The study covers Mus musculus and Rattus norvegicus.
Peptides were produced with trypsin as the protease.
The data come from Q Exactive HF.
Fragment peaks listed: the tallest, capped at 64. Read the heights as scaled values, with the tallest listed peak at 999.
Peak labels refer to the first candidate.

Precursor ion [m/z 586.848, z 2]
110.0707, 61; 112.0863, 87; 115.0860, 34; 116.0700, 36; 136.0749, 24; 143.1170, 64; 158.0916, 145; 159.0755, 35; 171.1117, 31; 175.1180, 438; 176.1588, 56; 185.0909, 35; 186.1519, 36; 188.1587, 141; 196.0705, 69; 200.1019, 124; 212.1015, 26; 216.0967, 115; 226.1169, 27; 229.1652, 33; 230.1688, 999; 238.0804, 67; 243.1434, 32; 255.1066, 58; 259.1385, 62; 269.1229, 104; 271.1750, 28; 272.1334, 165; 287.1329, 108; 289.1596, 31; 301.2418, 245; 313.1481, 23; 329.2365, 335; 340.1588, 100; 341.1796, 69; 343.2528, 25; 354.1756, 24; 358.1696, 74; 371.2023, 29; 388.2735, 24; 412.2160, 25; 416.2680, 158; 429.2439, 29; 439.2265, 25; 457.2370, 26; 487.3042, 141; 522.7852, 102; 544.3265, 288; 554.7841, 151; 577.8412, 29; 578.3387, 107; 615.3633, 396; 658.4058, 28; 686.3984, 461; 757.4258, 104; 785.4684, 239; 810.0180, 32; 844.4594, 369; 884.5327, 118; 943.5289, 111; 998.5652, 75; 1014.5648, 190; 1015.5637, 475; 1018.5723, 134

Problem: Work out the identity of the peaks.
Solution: 230.1688 [cleaved tag], 686.3984 [b6], 175.1180 [y1], 615.3633 [b5], 844.4594 [y9], 329.2365 [b1], 544.3265 [b4], 301.2418 [a1], 785.4684 [b7], 272.1334 [y2-NH3], 416.2680 [b2], 158.0916 [y1-NH3], 487.3042 [b3], 200.1019 [internal AGA], 884.5327 [b8], 216.0967 [internal SAG], 287.1329 [internal SAGA], 578.3387 [parent-NH3++], 757.4258 [y8], 112.0863 [imm. R-NH3], 143.1170 [internal AV-CO], 159.0755 [internal SA], 171.1117 [internal AV], 289.1596 [y2], 577.8412 [parent-H2O++], 371.2023 [y3-NH3], 658.4058 [a6], 388.2735 [a2]

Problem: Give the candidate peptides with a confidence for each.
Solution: {"(+229.16)-VSAGAAVVNR": 0.99}

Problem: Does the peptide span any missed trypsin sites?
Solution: It has none.

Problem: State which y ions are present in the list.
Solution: y1, y2, y8 and y9.